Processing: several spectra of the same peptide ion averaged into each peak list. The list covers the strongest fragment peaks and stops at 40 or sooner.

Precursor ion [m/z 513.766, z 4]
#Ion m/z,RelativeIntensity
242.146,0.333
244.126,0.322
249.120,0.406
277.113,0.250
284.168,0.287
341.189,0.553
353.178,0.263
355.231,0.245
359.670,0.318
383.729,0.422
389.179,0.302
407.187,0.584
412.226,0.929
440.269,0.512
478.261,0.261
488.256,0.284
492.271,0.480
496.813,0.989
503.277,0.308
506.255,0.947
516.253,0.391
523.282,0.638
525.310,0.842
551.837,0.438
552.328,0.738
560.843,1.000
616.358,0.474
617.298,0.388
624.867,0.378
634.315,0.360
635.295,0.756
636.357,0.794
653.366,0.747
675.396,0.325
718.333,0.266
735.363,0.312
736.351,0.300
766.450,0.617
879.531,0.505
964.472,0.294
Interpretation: DRPFTASSIIGATTMEQVK (90%)
Elemental formula: C88H146N24O30S | Theoretical neutral mass: 2051.0357 Da | Share of listed intensity explained: 18% | Backbone bonds with an ion: 6 of 18 | Order not fixed by the main ion series: D1-F4, A6-I10, G11-T13, E16-K19
Annotation: 341.19 -> a_3 | 516.25 -> b_4 | 617.30 -> b_5 | 634.32 -> y_5 | 359.67 -> y_6-NH3++ | 735.36 -> y_6 | 503.28 -> y_4 | 964.47 -> y_9 | 488.26 -> a_4 | 718.33 -> y_6-NH3

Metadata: This sample is of Zea mays origin. MS/MS fragmentation: CID.